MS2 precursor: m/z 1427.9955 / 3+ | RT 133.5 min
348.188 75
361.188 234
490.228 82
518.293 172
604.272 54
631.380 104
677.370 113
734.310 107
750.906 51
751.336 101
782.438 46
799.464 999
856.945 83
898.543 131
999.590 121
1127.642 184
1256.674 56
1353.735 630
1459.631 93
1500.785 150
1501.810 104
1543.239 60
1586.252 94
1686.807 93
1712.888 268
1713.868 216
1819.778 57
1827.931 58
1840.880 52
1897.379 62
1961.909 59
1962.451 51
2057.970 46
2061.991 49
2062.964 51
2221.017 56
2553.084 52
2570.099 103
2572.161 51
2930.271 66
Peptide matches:
* NFVENFC[Carbamidomethyl]SISGQSLDHLLYDDDPDFPEGATVPALGLSNK - firm, 99%
Modified residues: carbamidomethylation on C7 | Chemical formula: C189H281N47O65S | Monoisotopic mass: 4280.9848 Da | Bonds covered: 19 of 38 | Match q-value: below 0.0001 | Residues the ladder does not order: N1-V3, C7-I9, S10-L18, P23-D24, G28-A29, P32-A33, G35-L36, S37-K39
Fragment ions: 348.19 is y3, 518.29 is y5, 631.38 is y6, 799.46 is y8, 898.54 is y9, 999.59 is y10, 1127.64 is y12, 1256.67 is y13, 1353.74 is y14, 677.37 is y14²⁺, 1500.79 is y15, 750.91 is y15²⁺, 1712.89 is y17, 856.95 is y17²⁺, 1827.93 is y18, 2057.97 is y20, 2221.02 is y21, 1586.25 is y30²⁺, 361.19 is b3, 490.23 is b4, 604.27 is b5, 751.34 is b6, 2061.99 is b18, 2570.10 is b22, 782.44 is y8-NH3, 734.31 is b6-NH3, 2553.08 is b22-NH3

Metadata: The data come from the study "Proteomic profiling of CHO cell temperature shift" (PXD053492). The sample was prepared from Cricetulus griseus. Sample details: strain: CHO-K1 (monoclonal antibody producing); material: cells; medium: SFM-II; treatment: temperature shift to 31 °C. Digestion was done with trypsin. The instrument in this experiment was Orbitrap Eclipse; ions were fragmented by HCD.